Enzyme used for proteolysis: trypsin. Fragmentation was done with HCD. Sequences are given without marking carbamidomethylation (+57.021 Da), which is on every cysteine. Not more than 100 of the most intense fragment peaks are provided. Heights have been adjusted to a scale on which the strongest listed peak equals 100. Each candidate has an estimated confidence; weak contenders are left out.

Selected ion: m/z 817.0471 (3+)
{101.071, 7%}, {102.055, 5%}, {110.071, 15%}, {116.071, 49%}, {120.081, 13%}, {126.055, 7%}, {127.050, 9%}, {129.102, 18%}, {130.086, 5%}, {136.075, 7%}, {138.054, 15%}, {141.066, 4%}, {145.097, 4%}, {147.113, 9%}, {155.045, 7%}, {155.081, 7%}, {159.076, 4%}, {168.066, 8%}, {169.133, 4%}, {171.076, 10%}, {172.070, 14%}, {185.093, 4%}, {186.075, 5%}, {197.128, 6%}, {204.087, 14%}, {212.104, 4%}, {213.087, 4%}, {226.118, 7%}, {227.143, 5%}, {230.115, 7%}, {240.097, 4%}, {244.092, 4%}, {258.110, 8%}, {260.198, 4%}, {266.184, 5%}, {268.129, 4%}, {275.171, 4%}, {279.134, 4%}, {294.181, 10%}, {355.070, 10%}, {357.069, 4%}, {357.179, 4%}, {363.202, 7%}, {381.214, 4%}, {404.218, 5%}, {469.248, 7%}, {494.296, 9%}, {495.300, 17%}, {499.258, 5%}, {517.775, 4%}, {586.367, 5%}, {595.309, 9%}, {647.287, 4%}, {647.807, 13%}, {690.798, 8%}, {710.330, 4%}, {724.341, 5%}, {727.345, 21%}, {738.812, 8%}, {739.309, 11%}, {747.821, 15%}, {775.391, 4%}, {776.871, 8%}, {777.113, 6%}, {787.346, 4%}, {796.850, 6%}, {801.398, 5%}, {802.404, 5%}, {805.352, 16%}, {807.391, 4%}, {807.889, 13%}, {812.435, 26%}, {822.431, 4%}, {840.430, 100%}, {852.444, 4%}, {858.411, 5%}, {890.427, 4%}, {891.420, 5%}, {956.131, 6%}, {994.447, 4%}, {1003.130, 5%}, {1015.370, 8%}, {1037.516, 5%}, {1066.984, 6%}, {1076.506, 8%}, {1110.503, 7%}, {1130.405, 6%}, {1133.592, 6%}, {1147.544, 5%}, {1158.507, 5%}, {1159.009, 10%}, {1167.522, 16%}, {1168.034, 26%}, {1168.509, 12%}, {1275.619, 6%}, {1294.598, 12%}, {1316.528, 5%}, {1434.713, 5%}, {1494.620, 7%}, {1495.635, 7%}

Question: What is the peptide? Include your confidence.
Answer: RLNDNGGLPPVSVDTEESHDSNP (very strong)

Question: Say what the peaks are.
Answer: b_8 840.430, y_1 116.071, a_8 812.435, b_22^2 isotope 1168.034, b_7 727.345, y_15^2 805.352, b_22^2 1167.522, y_14-H2O^2 747.821, immonium H 110.071, b_22-NH3^2 1159.009, int(PPV) 294.181, int(PPVSVD) 595.309, b_21^2 1110.503, y_2 230.115, y_14-NH3 1495.635, y_14-H2O 1494.620, b_9^2 469.248, y_10 1130.405, b_11 1133.592, y_15-NH3^2 796.850, b_20^2 1066.984, b_22-H2O^2 1158.507, b_4 499.258, y_12 1316.528, b_14 1434.713, immonium E 102.055, y_2-H2O 212.104, b_7-NH3 710.330, int(PPVS) 381.214, y_2-NH3 213.087, b_8-H2O 822.431, b_10^2 517.775

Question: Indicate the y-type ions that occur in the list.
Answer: y1, y2, y10, y12 and y15.

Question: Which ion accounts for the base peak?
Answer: The signal at m/z 840.430 corresponds to b_8, namely the first 8 residues (RLNDNGGL), charge 1+.